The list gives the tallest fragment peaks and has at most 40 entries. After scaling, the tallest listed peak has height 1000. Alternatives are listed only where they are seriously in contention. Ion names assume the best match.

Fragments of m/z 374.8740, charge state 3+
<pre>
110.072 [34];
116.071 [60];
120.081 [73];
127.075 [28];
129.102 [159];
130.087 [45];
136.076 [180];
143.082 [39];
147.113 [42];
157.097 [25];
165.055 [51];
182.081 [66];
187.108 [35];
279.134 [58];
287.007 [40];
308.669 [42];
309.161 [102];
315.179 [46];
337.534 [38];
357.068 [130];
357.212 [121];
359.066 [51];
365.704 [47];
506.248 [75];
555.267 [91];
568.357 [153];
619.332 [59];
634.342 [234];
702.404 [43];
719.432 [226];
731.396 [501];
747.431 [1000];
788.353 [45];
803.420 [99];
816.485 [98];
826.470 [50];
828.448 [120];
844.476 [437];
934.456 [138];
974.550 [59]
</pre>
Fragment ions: y1 +Y 182.081, y2 +P 279.134, b5 634.342, b6 +L 747.431, b7 +P 844.476, b5-H2O^2+ 308.669, b5-NH3^2+ 309.161, b6-NH3^2+ 365.704, b7-H2O 826.470, a6 719.432, a7 816.485, int(PRHD) 506.248, int(PRHDL) 619.332, immonium H 110.072, immonium Y 136.076
Best hit: KPRHDLPPY
Confidence: confident
Elemental formula: C52H79N15O13
Monoisotopic mass: 1121.5982 Da
Mass error: +1.8 ppm
Protein match: Cell cycle and apoptosis regulator protein 2 (CCAR2, Q8N163)
Location: 216-224
Stretches of unproven order: K1-D5

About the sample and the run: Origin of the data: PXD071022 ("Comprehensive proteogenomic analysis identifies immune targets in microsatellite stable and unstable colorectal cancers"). The sample derives from Homo sapiens. Was there a digestion step? No, the peptides were measured without protease treatment. Analysis was carried out on Orbitrap Ascend.